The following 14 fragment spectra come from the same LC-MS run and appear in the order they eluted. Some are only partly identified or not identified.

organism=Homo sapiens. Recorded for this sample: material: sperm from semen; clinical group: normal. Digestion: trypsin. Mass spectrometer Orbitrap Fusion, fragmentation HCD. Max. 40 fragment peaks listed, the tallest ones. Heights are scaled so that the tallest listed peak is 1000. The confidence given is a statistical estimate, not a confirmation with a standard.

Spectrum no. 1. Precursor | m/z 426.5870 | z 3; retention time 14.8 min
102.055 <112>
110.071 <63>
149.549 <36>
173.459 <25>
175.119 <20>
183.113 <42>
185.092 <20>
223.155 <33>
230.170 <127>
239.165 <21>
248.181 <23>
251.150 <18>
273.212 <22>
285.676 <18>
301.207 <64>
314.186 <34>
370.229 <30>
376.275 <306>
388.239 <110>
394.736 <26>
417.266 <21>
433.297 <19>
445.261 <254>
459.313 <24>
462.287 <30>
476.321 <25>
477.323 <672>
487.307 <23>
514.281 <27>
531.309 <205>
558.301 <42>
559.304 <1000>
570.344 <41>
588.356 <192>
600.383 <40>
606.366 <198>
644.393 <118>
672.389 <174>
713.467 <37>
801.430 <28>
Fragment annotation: 102.06 = Imm-E; 230.17 = tag ion; 239.17 = y2^2; 273.21 = a1; 301.21 = b1; 370.23 = b2-18; 376.28 = y1; 388.24 = b2; 417.27 = a3; 445.26 = b3; 459.31 = y2-18; 477.32 = y2; 531.31 = a4; 559.30 = b4; 588.36 = y3-18; 606.37 = y3; 644.39 = a5; 672.39 = b5; 801.43 = b6
Best match: [TMT6plex]-ASGNLETK[TMT6plex]
Confidence: 0.99
Close rivals: none
Formula: C49[13C]8H98N12[15N]2O18; From protein: Non-selective voltage-gated ion channel VDAC3 (VDAC3, Q9Y277); Protein positions: 54-61; Protein's organism: Homo sapiens; Observed mass: 1276.739 Da; Order taken from the database: none

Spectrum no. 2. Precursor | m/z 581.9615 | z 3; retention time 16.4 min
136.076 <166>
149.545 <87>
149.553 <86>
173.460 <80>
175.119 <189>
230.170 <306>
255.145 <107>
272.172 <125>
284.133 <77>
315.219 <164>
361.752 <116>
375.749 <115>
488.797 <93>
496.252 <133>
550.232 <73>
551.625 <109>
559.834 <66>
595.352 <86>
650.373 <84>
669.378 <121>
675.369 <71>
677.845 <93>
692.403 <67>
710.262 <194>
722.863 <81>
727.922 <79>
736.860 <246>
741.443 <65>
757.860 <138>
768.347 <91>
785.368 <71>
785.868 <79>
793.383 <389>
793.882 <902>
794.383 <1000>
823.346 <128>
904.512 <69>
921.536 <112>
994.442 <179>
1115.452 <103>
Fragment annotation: 136.08 = Imm-Y; 175.12 = y1; 230.17 = tag ion; 255.15 = y2-17; 272.17 = y2; 315.22 = y3^2; 550.23 = b2; 650.37 = int. YEK[TMT6plex]; 677.85 = y8^2; 710.26 = b3; 736.86 = b7^2; 741.44 = y4-17; 823.35 = b4; 904.51 = y5-17; 921.54 = y5; 1115.45 = b6
Best match: [TMT6plex]-C[Carbamidomethyl]C[Carbamidomethyl]C[Carbamidomethyl]IYEK[TMT6plex]PR
Confidence: 0.99
Close rivals: none
Formula: C68[13C]8H124N18[15N]2O20S3; From protein: E3 ubiquitin-protein ligase PPP1R11 (PPP1R11, O60927); Protein positions: 60-68; Protein's organism: Homo sapiens; Observed mass: 1742.863 Da; Order taken from the database: Y5-E6

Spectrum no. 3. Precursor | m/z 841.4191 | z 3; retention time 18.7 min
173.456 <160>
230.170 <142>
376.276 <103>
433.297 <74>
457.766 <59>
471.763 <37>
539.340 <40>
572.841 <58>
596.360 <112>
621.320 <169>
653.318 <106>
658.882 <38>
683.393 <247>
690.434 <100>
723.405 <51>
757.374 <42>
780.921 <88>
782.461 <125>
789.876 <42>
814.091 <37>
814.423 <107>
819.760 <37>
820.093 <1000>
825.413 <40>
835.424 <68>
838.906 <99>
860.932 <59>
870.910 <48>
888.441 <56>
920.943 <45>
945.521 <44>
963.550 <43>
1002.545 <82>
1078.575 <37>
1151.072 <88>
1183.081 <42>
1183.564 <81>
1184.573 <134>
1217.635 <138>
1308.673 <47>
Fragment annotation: 230.17 = tag ion; 376.28 = y1; 471.76 = b7^2; 539.34 = y2; 596.36 = y3; 653.32 = b10^2; 683.39 = y4; 782.46 = y5; 820.09 = parent-64^3; 835.42 = parent-18^3; 870.91 = b14^2; 945.52 = y6; 1002.55 = y7; 1217.64 = y9
Best match: [TMT6plex]-GIAGREEM[Oxidation]TDNTGYVSGYK[TMT6plex]
Confidence: 0.90
Close rivals: none
Formula: C102[13C]8H174N26[15N]2O37S; From protein: Tubulin polymerization-promoting protein family member 2 (TPPP2, P59282); Protein positions: 142-160; Protein's organism: Homo sapiens; Observed mass: 2521.235 Da; Order taken from the database: G1-E7, M8-D10, N11-T12

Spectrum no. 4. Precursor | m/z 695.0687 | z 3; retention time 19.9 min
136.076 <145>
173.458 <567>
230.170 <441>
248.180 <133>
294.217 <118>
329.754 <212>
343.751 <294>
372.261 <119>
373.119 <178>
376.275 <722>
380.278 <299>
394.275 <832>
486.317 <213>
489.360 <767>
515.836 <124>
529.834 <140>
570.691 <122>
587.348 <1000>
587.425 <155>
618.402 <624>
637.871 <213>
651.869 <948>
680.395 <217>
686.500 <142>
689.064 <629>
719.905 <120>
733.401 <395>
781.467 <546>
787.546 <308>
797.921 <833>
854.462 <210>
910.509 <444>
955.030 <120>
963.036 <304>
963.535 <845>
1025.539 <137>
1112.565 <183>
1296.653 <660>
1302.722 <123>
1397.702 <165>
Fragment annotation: 136.08 = Imm-Y; 230.17 = tag ion; 294.22 = b1^2; 343.75 = b2^2; 376.28 = y1; 394.28 = b3^2; 486.32 = b5^2; 489.36 = y2; 529.83 = b6^2; 587.35 = b7^2; 587.43 = b1; 618.40 = y3; 651.87 = b8^2; 686.50 = b2; 689.06 = parent-18^3; 733.40 = b9^2; 781.47 = y4; 787.55 = b3; 797.92 = b10^2; 854.46 = b11^2; 910.51 = y5; 1025.54 = y6; 1112.57 = y7; 1296.65 = y9; 1302.72 = b8; 1397.70 = y10
Best match: [TMT6plex]-K[TMT6plex]VTPSSDEYELK[TMT6plex]
Confidence: 0.99
Close rivals: none
Formula: C85[13C]12H158N17[15N]3O29; From protein: Coiled-coil domain-containing protein 39 (CCDC39, Q9UFE4); Protein positions: 715-726; Protein's organism: Homo sapiens; Observed mass: 2082.184 Da; Order taken from the database: P4-S5

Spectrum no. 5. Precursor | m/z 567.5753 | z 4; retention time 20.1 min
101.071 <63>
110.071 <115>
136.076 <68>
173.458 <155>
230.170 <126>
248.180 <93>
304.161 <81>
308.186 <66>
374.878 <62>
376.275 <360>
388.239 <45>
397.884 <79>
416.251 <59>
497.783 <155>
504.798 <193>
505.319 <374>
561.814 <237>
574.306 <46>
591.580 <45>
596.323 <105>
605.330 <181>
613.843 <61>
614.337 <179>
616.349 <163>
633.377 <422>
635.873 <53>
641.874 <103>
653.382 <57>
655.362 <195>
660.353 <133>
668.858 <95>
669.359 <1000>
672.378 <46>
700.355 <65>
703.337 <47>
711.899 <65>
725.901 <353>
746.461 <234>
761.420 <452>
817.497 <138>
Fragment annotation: 101.07 = Imm-Q; 136.08 = Imm-Y; 230.17 = tag ion; 308.19 = y3-18^2; 376.28 = y1; 416.25 = b3^2; 497.78 = b4^2; 505.32 = y2; 561.81 = b5^2; 596.32 = b6-18^2; 605.33 = b6^2; 616.35 = y3-17; 633.38 = y3; 660.35 = b7-18^2; 669.36 = b7^2; 725.90 = b8^2; 746.46 = y4; 761.42 = b9^2; 817.50 = y5
Best match: [TMT6plex]-DK[TMT6plex]EYQSQIALQEK[TMT6plex]
Confidence: 0.99
Close rivals: none
Formula: C92[13C]12H170N21[15N]3O31; From protein: Testis-specific gene 10 protein (TSGA10, Q9BZW7); Protein positions: 576-588; Protein's organism: Homo sapiens; Observed mass: 2266.272 Da; Order taken from the database: D1-E3

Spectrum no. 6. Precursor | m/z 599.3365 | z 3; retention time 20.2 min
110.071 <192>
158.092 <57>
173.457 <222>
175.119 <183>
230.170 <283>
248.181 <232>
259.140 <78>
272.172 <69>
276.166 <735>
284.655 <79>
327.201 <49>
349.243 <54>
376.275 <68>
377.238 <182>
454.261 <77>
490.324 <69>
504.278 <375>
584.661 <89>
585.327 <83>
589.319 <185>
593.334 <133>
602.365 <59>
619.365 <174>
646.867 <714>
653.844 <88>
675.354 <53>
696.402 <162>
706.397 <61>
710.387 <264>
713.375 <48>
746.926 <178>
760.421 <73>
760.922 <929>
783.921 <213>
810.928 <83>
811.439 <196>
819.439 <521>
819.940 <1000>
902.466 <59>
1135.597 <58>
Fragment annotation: 158.09 = y1-17; 175.12 = y1; 230.17 = tag ion; 259.14 = y2-17; 276.17 = y2; 349.24 = a1; 377.24 = b1; 490.32 = b2; 504.28 = y4; 589.32 = y9^2; 593.33 = parent-18^3; 619.37 = b3; 646.87 = b8^2; 653.84 = y10^2; 696.40 = b9^2; 706.40 = b4; 710.39 = y11^2; 760.92 = b10^2; 811.44 = b11^2
Best match: [TMT6plex]-FLESGGK[TMT6plex]DVETR
Confidence: 0.99
Close rivals: none
Formula: C73[13C]8H132N18[15N]2O25; From protein: PTB domain-containing engulfment adapter protein 1 (GULP1, Q9UBP9); Protein positions: 152-163; Protein's organism: Homo sapiens; Observed mass: 1794.988 Da; Order taken from the database: G5-D8

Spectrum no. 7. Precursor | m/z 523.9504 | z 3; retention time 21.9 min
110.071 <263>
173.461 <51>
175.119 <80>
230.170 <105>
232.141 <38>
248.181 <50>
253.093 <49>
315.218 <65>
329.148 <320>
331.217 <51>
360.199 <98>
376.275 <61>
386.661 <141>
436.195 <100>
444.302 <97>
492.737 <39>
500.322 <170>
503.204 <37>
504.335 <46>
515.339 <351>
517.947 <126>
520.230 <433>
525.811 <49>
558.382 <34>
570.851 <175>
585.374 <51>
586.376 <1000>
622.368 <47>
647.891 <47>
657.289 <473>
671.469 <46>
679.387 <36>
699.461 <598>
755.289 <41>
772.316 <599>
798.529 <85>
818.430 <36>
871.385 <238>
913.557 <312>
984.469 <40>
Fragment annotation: 110.07 = Imm-H; 175.12 = y1; 230.17 = tag ion; 232.14 = y2; 253.09 = int. DH; 329.15 = y5^2; 331.22 = b1; 360.20 = y3; 386.66 = y6^2; 436.20 = y7^2; 444.30 = b2; 492.74 = y8^2; 503.20 = y4-17; 515.34 = b3; 517.95 = parent-18^3; 520.23 = y4; 525.81 = b8^2; 558.38 = a4; 586.38 = b4; 657.29 = y5; 671.47 = a5; 699.46 = b5; 755.29 = y6-17; 772.32 = y6; 798.53 = b6; 871.39 = y7; 913.56 = b7; 984.47 = y8
Best match: [TMT6plex]-TLAALVDHC[Carbamidomethyl]QGR
Confidence: 0.99
Close rivals: none
Formula: C63[13C]4H113N20[15N]O20S; From protein: Gamma-tubulin complex component 3 (TUBGCP3, Q96CW5); Protein positions: 380-391; Protein's organism: Homo sapiens; Observed mass: 1568.829 Da; Order taken from the database: none

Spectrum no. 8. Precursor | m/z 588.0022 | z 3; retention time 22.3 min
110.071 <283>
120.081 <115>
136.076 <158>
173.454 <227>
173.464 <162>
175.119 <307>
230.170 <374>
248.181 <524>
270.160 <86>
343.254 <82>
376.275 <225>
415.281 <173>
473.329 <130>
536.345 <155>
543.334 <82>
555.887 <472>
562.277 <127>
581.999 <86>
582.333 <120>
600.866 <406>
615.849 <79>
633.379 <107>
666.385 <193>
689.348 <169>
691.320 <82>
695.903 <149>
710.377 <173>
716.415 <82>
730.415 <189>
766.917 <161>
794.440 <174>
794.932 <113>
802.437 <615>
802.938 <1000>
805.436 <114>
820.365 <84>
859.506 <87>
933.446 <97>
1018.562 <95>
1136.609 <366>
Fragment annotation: 175.12 = y1; 230.17 = tag ion; 343.25 = b1; 415.28 = b3^2; 536.35 = b5^2; 562.28 = y4; 582.00 = parent-18^3; 582.33 = parent-17^3; 600.87 = b6^2; 666.39 = b7^2; 691.32 = y5; 710.38 = y9^2; 730.42 = b8^2; 794.44 = b9^2; 820.37 = y6; 933.45 = y7
Best match: [TMT6plex]-IK[TMT6plex]ELEEMQQR
Confidence: 0.99
Close rivals: none
Formula: C70[13C]8H134N18[15N]2O23S; From protein: Differentially expressed in FDCP 6 homolog (DEF6, Q9H4E7); Protein positions: 428-437; Protein's organism: Homo sapiens; Observed mass: 1760.985 Da; Order taken from the database: K2-E3

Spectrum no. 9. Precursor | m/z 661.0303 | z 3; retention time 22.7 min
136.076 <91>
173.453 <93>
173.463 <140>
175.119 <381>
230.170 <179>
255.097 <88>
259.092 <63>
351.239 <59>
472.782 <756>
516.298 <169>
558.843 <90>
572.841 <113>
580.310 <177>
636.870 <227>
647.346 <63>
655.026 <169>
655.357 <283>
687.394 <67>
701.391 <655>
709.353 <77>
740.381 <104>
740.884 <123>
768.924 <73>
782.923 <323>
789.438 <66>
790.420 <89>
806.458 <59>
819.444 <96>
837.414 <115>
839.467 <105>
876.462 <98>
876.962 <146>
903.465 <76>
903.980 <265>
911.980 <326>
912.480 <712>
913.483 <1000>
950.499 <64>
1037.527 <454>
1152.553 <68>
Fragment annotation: 136.08 = Imm-Y; 175.12 = y1; 230.17 = tag ion; 351.24 = b2^2; 472.78 = b4^2; 516.30 = b5^2; 572.84 = b6^2; 580.31 = y4; 636.87 = b7^2; 655.03 = parent-18^3; 655.36 = parent-17^3; 701.39 = b8^2; 709.35 = y5; 782.92 = b9^2; 819.44 = y11^2; 837.41 = y6; 839.47 = b10^2; 903.98 = b11^2; 950.50 = y7; 1037.53 = y8; 1152.55 = y9
Best match: [TMT6plex]-NK[TMT6plex]QDSLQEYLER
Confidence: 0.99
Close rivals: none
Formula: C80[13C]8H143N21[15N]2O28; From protein: Thioredoxin domain-containing protein 3 (NME8, Q8N427); Protein positions: 269-280; Protein's organism: Homo sapiens; Observed mass: 1980.069 Da; Order taken from the database: none

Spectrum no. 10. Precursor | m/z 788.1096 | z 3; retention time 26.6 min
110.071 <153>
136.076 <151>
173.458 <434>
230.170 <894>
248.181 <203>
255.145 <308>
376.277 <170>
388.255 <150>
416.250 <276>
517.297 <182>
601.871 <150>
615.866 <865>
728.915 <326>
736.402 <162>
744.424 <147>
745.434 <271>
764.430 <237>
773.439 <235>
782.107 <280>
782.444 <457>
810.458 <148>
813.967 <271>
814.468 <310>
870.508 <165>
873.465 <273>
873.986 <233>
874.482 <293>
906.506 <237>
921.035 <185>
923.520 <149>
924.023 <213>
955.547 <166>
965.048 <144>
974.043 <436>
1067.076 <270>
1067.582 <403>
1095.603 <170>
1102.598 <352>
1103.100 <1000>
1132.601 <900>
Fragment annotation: 136.08 = Imm-Y; 230.17 = tag ion; 255.15 = y2-17; 388.26 = a1; 416.25 = b1; 517.30 = b2; 615.87 = b6^2; 728.92 = b8^2; 736.40 = y6; 744.42 = b4; 745.43 = y11^2; 764.43 = b9^2; 782.11 = parent-18^3; 782.44 = parent-18^3 isotope; 813.97 = b10^2; 814.47 = b10^2 isotope; 870.51 = b11^2; 873.47 = b5; 873.99 = y13^2; 874.48 = y13^2 isotope; 906.51 = y8; 921.04 = b12^2; 923.52 = y14^2; 924.02 = y14^2 isotope; 955.55 = b13-18^2; 974.04 = y15^2; 1132.60 = y10
Best match: [TMT6plex]-WTVQEK[TMT6plex]PEAVLTSYPR
Confidence: 0.99
Close rivals: none
Formula: C103[13C]8H174N24[15N]2O30; From protein: Cation channel sperm-associated targeting subunit tau (C2CD6, Q53TS8); Protein positions: 1538-1553; Protein's organism: Homo sapiens; Observed mass: 2361.307 Da; Order taken from the database: P7-E8, S13-R16

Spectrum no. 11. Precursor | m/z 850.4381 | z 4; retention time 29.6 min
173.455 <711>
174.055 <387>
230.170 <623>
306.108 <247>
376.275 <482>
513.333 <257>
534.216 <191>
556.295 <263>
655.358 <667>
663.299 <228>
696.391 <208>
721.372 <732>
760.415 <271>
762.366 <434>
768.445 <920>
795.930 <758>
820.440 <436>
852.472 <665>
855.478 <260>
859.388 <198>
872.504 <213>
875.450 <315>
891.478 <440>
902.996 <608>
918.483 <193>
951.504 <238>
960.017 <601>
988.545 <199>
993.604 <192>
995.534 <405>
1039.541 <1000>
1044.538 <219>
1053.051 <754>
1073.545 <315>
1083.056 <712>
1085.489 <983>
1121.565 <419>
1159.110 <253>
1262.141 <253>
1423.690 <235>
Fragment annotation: 230.17 = tag ion; 721.37 = b4; 820.44 = b5; 859.39 = y7; 891.48 = b6; 988.55 = b14^2; 1039.54 = y16^2; 1083.06 = y17^2; 1085.49 = y9; 1121.57 = b8; 1423.69 = y12
Best match: [TMT6plex]-TFQDVATEISPEK[TMT6plex]APLQPETSADFYR
Confidence: 0.90
Close rivals: none
Formula: C147[13C]8H238N34[15N]2O49; From protein: Dynein axonemal assembly factor 19 (DNAAF19, Q8IW40); Protein positions: 82-107; Protein's organism: Homo sapiens; Observed mass: 3397.723 Da; Order taken from the database: T1-D4, T7-E8, P11-A14, P15-Q17, P18-E19, T20-R26

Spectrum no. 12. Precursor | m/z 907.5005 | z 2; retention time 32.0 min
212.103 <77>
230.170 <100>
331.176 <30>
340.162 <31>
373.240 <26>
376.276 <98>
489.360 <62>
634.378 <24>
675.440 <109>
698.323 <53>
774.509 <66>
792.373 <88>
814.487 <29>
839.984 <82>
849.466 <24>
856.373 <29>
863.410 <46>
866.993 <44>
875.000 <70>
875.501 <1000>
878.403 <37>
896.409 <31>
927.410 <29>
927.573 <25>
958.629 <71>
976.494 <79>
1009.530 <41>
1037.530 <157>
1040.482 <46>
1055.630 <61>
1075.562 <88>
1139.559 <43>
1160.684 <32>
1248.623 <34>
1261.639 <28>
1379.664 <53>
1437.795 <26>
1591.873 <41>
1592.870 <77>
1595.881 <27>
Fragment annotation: 230.17 = tag ion; 376.28 = y1; 489.36 = y2; 675.44 = y3; 774.51 = y4; 792.37 = b5-64; 856.37 = b5; 863.41 = b6-64; 875.50 = parent-64^2; 927.41 = b6; 958.63 = y6; 976.49 = b7-64; 1075.56 = b8-64; 1139.56 = b8; 1160.68 = y8; 1261.64 = b9-64; 1437.80 = y10
Best match: [TMT6plex]-M[Oxidation]NYSDAIVWLK[TMT6plex]
Confidence: 0.99
Close rivals: none
Formula: C78[13C]8H134N16[15N]2O22S; From protein: Asparagine--tRNA ligase, cytoplasmic (NARS1, O43776); Protein positions: 391-401; Protein's organism: Homo sapiens; Observed mass: 1812.986 Da; Order taken from the database: N2-Y3, S4-D5

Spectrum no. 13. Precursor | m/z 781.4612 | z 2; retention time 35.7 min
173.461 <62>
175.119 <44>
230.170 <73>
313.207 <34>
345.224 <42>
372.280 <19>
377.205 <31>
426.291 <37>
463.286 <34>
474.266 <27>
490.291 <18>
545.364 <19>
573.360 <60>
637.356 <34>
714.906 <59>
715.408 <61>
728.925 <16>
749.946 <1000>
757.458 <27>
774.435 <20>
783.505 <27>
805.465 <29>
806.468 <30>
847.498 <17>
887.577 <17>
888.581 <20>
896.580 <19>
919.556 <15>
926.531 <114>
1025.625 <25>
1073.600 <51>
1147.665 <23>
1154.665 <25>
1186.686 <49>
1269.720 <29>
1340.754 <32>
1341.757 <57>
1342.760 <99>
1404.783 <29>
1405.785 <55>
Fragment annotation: 175.12 = y1; 230.17 = tag ion; 757.46 = y6; 805.47 = b5; 806.47 = b5 isotope
Best match: [TMT6plex]-SLFLDLVELQR
Confidence: 0.60
Close rivals: none
Observed mass: 1560.908 Da

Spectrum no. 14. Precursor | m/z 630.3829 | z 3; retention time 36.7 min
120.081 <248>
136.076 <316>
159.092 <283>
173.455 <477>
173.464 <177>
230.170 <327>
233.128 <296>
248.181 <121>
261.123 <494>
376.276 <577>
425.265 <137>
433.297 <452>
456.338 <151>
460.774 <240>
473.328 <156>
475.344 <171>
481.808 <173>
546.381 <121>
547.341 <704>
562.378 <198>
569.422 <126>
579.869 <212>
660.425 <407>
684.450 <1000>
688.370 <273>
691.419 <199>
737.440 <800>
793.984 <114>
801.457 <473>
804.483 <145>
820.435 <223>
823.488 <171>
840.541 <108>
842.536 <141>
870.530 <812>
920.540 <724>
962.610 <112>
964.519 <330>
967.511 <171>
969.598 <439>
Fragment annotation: 136.08 = Imm-Y; 159.09 = Imm-W; 230.17 = tag ion; 233.13 = int. PY-28; 261.12 = int. PY; 376.28 = y1; 433.30 = y2; 456.34 = b2; 460.77 = y6^2; 547.34 = y3; 569.42 = b3; 660.43 = y4; 684.45 = b4; 823.49 = y5; 842.54 = a5; 870.53 = b5; 920.54 = y6; 969.60 = b6
Best match: [TMT6plex]-LILDWVPYINGK[TMT6plex]
Confidence: 0.99
Close rivals: none
Formula: C86[13C]8H147N17[15N]2O21; From protein: Cytochrome b-c1 complex subunit 10 (UQCR11, O14957); Protein positions: 40-51; Protein's organism: Homo sapiens; Observed mass: 1888.127 Da; Order taken from the database: L1-I2